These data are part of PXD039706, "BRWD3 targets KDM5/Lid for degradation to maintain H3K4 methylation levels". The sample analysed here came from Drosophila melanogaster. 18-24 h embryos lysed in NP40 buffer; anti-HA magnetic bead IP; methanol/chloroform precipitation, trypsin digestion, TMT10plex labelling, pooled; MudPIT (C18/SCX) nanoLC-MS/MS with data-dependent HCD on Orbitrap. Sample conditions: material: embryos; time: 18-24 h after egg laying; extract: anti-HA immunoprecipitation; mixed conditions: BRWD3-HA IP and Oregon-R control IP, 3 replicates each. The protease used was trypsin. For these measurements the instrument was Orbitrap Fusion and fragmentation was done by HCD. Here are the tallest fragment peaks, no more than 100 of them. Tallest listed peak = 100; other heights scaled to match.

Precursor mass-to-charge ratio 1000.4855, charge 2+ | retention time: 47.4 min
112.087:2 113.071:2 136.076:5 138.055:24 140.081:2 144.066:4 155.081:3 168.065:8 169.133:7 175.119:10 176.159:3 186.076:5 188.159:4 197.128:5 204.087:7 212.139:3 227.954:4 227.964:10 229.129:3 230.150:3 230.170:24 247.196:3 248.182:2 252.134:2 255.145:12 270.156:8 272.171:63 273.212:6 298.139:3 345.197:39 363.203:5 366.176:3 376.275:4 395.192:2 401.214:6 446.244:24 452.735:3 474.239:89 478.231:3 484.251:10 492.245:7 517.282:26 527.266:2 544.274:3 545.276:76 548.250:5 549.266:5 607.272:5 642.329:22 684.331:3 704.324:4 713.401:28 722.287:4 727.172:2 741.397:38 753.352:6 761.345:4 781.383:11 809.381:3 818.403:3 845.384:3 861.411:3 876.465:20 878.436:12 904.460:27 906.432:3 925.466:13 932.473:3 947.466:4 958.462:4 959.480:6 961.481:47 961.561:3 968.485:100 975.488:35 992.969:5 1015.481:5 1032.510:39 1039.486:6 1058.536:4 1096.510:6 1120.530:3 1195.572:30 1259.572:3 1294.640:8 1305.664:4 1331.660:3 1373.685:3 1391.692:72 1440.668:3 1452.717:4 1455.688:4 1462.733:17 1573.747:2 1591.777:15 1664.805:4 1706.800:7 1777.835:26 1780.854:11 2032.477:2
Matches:
#1 (tmt)-DEAPVYGPPPAEM(ox)EPR [very high]
Chemical formula: C85[13C]4H135N20[15N]O29S; Theoretical neutral mass: 1998.9560 Da; Mass error: +0.2 ppm; Bonds covered: 13 of 15; Order not fixed by the main ion series: P10-E12
Peak labels: 175.119 is y1 | 272.171 is y2 | 401.214 is y3 | 548.250 is y4 | 845.384 is y7 | 1039.486 is y9 | 1096.510 is y10 | 1259.572 is y11 | 1455.688 is y13 | 345.197 is b1 | 474.239 is b2 | 545.276 is b3 | 642.329 is b4 | 741.397 is b5 | 904.460 is b6 | 961.481 is b7 | 1058.536 is b8 | 1452.717 is b12 | 255.145 is y2-NH3 | 484.251 is y4-CH4SO | 684.331 is y6-CH4SO | 781.383 is y7-CH4SO | 878.436 is y8-CH4SO | 975.488 is y9-CH4SO | 1032.510 is y10-CH4SO | 1195.572 is y11-CH4SO | 1294.640 is y12-CH4SO | 1391.692 is y13-CH4SO | 1462.733 is y14-CH4SO | 1591.777 is y15-CH4SO | 527.266 is b3-H2O | 1305.664 is b11-H2O | 1664.805 is b14-CH4SO | 446.244 is a2 | 517.282 is a3 | 713.401 is a5 | 876.465 is a6 | 968.485 is precursor-CH4SO²⁺ | 155.081 is GP internal | 169.133 is PV-CO internal | 197.128 is PV internal | 252.134 is GPP internal | 298.139 is EAP internal | 363.203 is PPPA internal | 395.192 is PPAE internal | 492.245 is PPPAE internal | 112.087 is imm. R-NH3 | 136.076 is imm. Y | 230.170 is tag ion